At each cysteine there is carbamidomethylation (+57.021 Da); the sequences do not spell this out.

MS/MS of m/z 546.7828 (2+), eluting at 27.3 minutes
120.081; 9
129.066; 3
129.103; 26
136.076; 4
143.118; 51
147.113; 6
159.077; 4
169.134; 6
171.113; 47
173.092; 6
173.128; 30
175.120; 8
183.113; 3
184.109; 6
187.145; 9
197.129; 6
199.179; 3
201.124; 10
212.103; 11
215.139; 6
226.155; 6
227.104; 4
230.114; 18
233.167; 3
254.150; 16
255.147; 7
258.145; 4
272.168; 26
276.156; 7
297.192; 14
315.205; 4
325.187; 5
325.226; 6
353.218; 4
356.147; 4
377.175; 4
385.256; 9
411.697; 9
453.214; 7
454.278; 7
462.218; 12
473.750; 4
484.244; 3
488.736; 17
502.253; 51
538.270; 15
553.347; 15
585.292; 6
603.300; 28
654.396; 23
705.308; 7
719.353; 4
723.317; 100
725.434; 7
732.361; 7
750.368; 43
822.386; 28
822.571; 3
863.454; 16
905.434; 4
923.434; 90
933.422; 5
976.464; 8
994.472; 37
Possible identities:
- AGTLFTPEQ(deam)K, 99%
Mods: deamidation on Q9 | Formula: C49H77N11O17 | Error: +1.1 ppm | Matched intensity: 28% | Bond coverage: 7 of 9 | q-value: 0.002 | Stretches of unproven order: A1-G2, P7-E8
Explained peaks: immonium F 120.081 | b2 129.066 | y1-H2O 129.103 | y1 147.113 | b3-H2O 212.103 | b3 230.114 | y2-H2O 258.145 | y2 276.156 | b4-H2O 325.187 | int. PEQ(deam) 356.147 | y8-H2O++ 473.750 | y4-H2O 484.244 | y4 502.253 | precursor-NH3++ 538.270 | y5-H2O 585.292 | y5 603.300 | y6-H2O 732.361 | y6 750.368 | y7 863.454

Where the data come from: The enzyme used for digestion was trypsin. Mass spectrometer: LTQ Orbitrap Elite. Fragmentation method: HCD.